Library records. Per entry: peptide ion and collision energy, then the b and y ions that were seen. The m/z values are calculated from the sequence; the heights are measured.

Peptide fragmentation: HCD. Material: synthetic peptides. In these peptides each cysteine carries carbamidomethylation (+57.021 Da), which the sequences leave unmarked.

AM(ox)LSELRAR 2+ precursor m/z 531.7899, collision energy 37
175.119	100	y(1)
219.080	24	b(2)
246.156	14	y(2)
258.174	24	y(4) 2+
322.696	5	y(5) 2+
332.164	4	b(3)
366.212	13	y(6) 2+
402.257	4	y(3)
422.754	34	y(7) 2+
496.271	3	y(8) 2+
515.341	14	y(4)
731.416	24	y(6)
817.424	4	b(7)
844.500	18	y(7)

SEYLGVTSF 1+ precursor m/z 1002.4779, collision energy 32
166.086	11	y(1)
217.082	49	b(2)
253.118	19	y(2)
354.166	17	y(3)
380.145	100	b(3)
550.251	37	b(5)
649.319	12	b(6)

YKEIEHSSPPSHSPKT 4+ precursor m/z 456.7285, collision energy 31
120.066	100	y(1)
248.160	29	y(2)
285.156	29	y(5) 2+
292.166	37	b(2)
345.213	54	y(3)
377.198	7	y(7) 2+
387.860	12	y(11) 3+
400.701	36	b(6) 2+
419.203	13	b(11) 3+
421.208	20	b(3)
425.725	78	y(8) 2+
430.874	3	y(12) 3+
432.245	69	y(4)
444.217	20	b(7) 2+
464.890	8	b(12) 3+
468.569	8	y(13) 3+
469.241	14	y(9) 2+
487.733	43	b(8) 2+
493.900	18	b(13) 3+
511.583	31	y(14) 3+
512.757	19	y(10) 2+
526.251	4	b(14) 3+
534.292	7	b(4)
536.259	30	b(9) 2+
554.281	25	y(15) 3+
568.950	9	b(15) 3+
569.304	23	y(5)
581.286	15	y(11) 2+
584.785	5	b(10) 2+
628.301	20	b(11) 2+
645.807	7	y(12) 2+
656.336	18	y(6)
663.335	14	b(5)
696.831	5	b(12) 2+
740.347	7	b(13) 2+
753.389	45	y(7)
766.871	4	y(14) 2+
800.394	10	b(6)
850.442	33	y(8)
887.426	7	b(7)
937.474	9	y(9)
974.458	15	b(8)
1024.506	5	y(10)

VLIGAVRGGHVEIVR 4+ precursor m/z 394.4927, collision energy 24
175.119	3	y(1)
213.160	10	b(2)
274.187	1	y(2)
308.195	1	y(5) 2+
374.556	1	y(10) 3+
376.724	1	y(6) 2+
387.271	3	y(3)
398.235	1	y(11) 3+
417.242	19	y(12) 3+
454.937	100	y(13) 3+
480.791	1	b(10) 2+
492.632	25	y(14) 3+
511.796	1	y(9) 2+
516.314	7	y(4)
561.331	1	y(10) 2+
596.849	4	y(11) 2+
615.382	3	y(5)
625.360	41	y(12) 2+
681.902	3	y(13) 2+

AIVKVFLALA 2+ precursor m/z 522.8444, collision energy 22
185.128	10	b(2)
203.139	21	y(2)
274.176	3	y(3)
284.197	1	b(3)
386.260	2	b(7) 2+
387.260	1	y(4)
412.292	1	b(4)
421.779	21	b(8) 2+
478.321	10	b(9) 2+
511.360	2	b(5)
658.429	6	b(6)
761.492	2	y(7)
771.513	12	b(7)
842.550	100	b(8)
860.560	11	y(8)
955.634	5	b(9)

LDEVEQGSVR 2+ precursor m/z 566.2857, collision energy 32
175.119	16	y(1)
229.118	61	b(2)
274.187	3	y(2)
358.161	51	b(3)
361.219	6	y(3)
418.241	35	y(4)
457.229	9	b(4)
509.744	3	y(9) 2+
546.299	44	y(5)
586.272	7	b(5)
675.342	100	y(6)
774.410	44	y(7)
903.453	37	y(8)
957.452	3	b(9)
1018.480	35	y(9)

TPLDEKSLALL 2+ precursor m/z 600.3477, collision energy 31
132.102	42	y(1)
199.108	43	b(2)
245.186	67	y(2)
312.192	22	b(3)
316.223	4	y(3)
427.219	21	b(4)
442.740	9	b(8) 2+
478.258	25	b(9) 2+
534.800	23	b(10) 2+
549.824	67	y(10) 2+
556.261	23	b(5)
644.434	8	y(6)
684.356	18	b(6)
771.388	13	b(7)
773.477	12	y(7)
884.472	20	b(8)
888.504	40	y(8)
955.509	100	b(9)
1001.588	32	y(9)
1068.594	23	b(10)
1098.641	4	y(10)

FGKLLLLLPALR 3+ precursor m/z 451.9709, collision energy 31
175.119	9	y(1)
228.650	27	y(4) 2+
285.192	1	y(5) 2+
288.203	4	y(2)
333.192	3	b(3)
336.726	2	b(6) 2+
359.240	10	y(3)
446.276	5	b(4)
456.293	100	y(4)
559.360	12	b(5)
569.377	12	y(5)
672.444	26	b(6)
682.461	5	y(6)
785.528	26	b(7)
898.612	1	b(8)

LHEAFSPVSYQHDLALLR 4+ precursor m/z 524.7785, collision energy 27
175.119	3	y(1)
201.147	1	y(3) 2+
236.666	1	y(4) 2+
251.150	6	b(2)
288.203	2	y(2)
299.653	1	b(5) 2+
343.169	7	b(6) 2+
376.877	1	y(9) 3+
380.193	4	b(3)
391.695	12	b(7) 2+
401.287	3	y(3)
405.888	1	y(10) 3+
419.251	6	y(7) 2+
438.910	1	y(11) 3+
441.229	1	b(8) 2+
451.230	8	b(4)
471.261	57	y(12) 3+
472.324	5	y(4)
483.280	4	y(8) 2+
484.745	1	b(9) 2+
500.272	4	y(13) 3+
564.812	10	y(9) 2+
585.408	5	y(5)
598.298	15	b(5)
608.328	100	y(10) 2+
641.332	1	b(17) 3+
657.862	23	y(11) 2+
661.674	1	y(17) 3+
685.330	28	b(6)
700.435	6	y(6)
706.388	32	y(12) 2+
749.904	2	y(13) 2+
756.349	1	b(13) 2+
782.383	1	b(7)
812.891	1	b(14) 2+
823.438	1	y(14) 2+
837.494	7	y(7)
848.410	1	b(15) 2+
881.452	1	b(8)
965.553	2	y(8)
1128.616	1	y(9)
1215.648	1	y(10)